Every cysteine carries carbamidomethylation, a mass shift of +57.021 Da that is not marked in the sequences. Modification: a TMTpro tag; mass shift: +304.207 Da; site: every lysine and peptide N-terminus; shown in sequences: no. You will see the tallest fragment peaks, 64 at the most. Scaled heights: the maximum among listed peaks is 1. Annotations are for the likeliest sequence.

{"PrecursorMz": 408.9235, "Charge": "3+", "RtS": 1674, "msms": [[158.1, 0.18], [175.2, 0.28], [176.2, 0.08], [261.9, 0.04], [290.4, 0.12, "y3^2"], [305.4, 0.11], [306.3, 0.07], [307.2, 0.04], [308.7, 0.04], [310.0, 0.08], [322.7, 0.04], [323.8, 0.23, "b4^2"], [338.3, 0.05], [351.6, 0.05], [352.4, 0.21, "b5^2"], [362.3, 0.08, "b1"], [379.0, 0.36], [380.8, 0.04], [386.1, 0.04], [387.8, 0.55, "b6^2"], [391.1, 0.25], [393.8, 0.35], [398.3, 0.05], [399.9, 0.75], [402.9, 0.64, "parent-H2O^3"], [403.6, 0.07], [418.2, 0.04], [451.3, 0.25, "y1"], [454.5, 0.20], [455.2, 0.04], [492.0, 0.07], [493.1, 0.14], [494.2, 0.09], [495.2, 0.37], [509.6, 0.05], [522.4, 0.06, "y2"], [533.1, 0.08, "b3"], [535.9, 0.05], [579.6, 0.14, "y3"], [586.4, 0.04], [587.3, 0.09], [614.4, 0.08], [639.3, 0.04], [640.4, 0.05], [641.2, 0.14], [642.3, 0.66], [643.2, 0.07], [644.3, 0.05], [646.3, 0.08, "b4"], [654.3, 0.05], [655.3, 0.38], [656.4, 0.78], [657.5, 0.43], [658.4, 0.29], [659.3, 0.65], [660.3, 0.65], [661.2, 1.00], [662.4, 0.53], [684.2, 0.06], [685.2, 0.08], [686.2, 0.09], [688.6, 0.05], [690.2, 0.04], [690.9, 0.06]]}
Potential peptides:
- GGNIGAK: 90%
PTMs: only the fixed ones; Molecular formula: C41[13C]14H95N11[15N]4O15; Error: +0.3 ppm; Backbone bonds with an ion: 5 of 6; Taxon: Homo sapiens; Order not shown by the fragments: G2-N3

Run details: Taxon: Homo sapiens. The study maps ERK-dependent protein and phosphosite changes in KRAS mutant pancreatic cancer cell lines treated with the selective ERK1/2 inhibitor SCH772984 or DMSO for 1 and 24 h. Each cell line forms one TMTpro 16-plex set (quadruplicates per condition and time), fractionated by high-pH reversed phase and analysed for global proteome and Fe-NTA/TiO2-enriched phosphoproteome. Recorded for this sample: material: cultured cells; health: pancreatic ductal adenocarcinoma (KRAS mutant); extract: total peptides (global proteome); multiplexed conditions: SCH772984 1 uM vs vehicle (DMSO), 1 h and 24 h; fraction: 8. Enzyme used for proteolysis: trypsin. MS instrument: Orbitrap Fusion Lumos | fragmentation: CID. Fragment tolerance: 0.5 m/z.